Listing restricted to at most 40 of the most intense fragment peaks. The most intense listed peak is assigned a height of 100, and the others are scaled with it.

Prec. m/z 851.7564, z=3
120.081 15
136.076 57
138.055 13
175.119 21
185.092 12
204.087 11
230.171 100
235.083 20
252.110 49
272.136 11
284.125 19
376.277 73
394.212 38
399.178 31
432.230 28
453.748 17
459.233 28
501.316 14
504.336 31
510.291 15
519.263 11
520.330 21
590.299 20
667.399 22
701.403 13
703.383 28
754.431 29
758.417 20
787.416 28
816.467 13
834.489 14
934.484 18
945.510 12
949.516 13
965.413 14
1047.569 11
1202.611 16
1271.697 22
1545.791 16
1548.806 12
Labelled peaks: 376.277 (y1 +K[TMT6plex]); 504.336 (y2 +Q); 667.399 (y3 +Y); 754.431 (y4 +S); 252.110 (b2 +NH); 399.178 (b3 +F); 235.083 (b2-NH3); 965.413 (b9-H2O); 284.125 (PGE internal); 120.081 (immonium F); 136.076 (immonium Y); 230.171 (tag ion)
ID: NHFPGEAETLYNSLEPSYQK[TMT6plex]
Probability: 90%
Elemental formula: C112[13C]4H170N27[15N]O37
Explained intensity: 48%
Backbone bonds with an ion: 6 of 19
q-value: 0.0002
Organism: Mus musculus
Stretches of unproven order: N1-H2, P4-P16

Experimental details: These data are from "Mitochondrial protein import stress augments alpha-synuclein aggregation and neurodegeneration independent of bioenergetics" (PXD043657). The origin of the sample is Mus musculus. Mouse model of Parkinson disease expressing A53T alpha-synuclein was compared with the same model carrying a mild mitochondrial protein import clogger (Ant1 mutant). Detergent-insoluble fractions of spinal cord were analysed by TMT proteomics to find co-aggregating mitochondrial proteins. The sample: material: spinal cord, Triton X-100 insoluble fraction; extract: 0.5% Triton X-100 insoluble fraction. Protease used: trypsin. Spectra from Orbitrap Fusion Lumos.